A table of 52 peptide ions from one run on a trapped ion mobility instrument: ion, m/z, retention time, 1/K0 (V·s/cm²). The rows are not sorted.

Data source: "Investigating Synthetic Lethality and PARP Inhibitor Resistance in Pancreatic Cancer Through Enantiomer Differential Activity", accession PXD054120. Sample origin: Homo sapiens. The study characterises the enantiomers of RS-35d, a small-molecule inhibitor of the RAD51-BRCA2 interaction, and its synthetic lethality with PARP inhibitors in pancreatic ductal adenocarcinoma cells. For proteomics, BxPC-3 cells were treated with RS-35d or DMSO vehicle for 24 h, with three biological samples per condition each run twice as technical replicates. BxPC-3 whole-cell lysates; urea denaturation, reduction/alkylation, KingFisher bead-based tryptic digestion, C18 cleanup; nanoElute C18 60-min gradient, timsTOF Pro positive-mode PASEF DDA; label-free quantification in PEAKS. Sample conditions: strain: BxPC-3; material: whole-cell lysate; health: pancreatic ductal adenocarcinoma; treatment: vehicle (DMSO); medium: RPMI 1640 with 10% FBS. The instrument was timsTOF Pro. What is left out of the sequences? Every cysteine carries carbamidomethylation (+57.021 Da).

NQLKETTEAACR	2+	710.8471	12.9	0.971
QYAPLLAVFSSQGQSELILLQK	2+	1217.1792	57.8	1.281
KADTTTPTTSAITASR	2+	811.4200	16.9	1.020
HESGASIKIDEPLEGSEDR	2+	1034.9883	23.9	1.115
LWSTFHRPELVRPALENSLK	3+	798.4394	32.7	0.937
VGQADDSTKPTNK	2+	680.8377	8.6	0.949
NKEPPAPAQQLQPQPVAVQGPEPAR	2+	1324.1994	26.5	1.224
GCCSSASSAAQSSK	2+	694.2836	10.4	0.930
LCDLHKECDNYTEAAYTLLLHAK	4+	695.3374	39.1	0.916
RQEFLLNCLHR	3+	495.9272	25.6	0.773
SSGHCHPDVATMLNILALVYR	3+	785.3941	53.1	0.912
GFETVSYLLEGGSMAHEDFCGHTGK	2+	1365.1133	41.0	1.355
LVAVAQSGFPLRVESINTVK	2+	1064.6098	38.6	1.251
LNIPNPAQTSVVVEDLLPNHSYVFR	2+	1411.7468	52.4	1.345
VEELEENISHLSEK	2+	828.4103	27.4	1.074
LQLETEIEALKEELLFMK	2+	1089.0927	58.0	1.310
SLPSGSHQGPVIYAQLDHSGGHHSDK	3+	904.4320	19.5	1.050
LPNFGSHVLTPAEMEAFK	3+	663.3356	40.5	0.850
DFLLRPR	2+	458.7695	26.0	0.802
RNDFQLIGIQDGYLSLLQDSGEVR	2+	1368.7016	51.9	1.303
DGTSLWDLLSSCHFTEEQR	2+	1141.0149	50.0	1.220
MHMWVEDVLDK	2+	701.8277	39.6	0.950
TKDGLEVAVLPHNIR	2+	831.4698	27.9	1.081
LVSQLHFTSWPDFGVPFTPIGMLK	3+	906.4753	57.9	0.963
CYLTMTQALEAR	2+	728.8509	35.2	0.987
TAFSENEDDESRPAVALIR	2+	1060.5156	30.4	1.178
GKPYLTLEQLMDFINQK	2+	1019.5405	53.3	1.162
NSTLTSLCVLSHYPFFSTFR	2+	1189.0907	51.7	1.343
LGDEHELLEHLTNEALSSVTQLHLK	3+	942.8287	51.5	1.135
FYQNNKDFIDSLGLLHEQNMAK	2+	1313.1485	39.6	1.270
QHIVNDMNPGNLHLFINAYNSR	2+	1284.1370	37.9	1.263
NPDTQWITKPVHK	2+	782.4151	20.3	1.036
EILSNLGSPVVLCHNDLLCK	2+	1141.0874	41.7	1.236
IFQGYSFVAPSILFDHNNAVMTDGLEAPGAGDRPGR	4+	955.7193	48.9	1.044
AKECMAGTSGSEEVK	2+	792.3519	12.5	0.981
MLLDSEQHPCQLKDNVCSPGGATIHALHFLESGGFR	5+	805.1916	41.1	1.075
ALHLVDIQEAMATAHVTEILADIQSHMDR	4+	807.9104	56.1	1.025
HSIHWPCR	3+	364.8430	14.5	0.710
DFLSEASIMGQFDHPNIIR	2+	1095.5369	49.1	1.305
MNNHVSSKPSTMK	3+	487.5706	8.9	0.784
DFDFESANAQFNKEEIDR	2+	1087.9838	35.3	1.176
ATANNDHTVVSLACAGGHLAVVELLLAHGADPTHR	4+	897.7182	45.9	1.097
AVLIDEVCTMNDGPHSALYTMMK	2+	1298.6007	42.7	1.305
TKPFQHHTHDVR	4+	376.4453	8.5	0.688
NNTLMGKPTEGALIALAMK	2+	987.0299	40.2	1.215
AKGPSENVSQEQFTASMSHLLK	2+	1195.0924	33.3	1.218
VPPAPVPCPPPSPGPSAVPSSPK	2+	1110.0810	30.7	1.194
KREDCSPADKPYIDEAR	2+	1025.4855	14.7	1.118
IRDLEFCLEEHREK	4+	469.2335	23.0	0.712
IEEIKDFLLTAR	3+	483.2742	38.9	0.775
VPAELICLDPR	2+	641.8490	37.1	0.937
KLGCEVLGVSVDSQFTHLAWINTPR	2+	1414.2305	44.9	1.354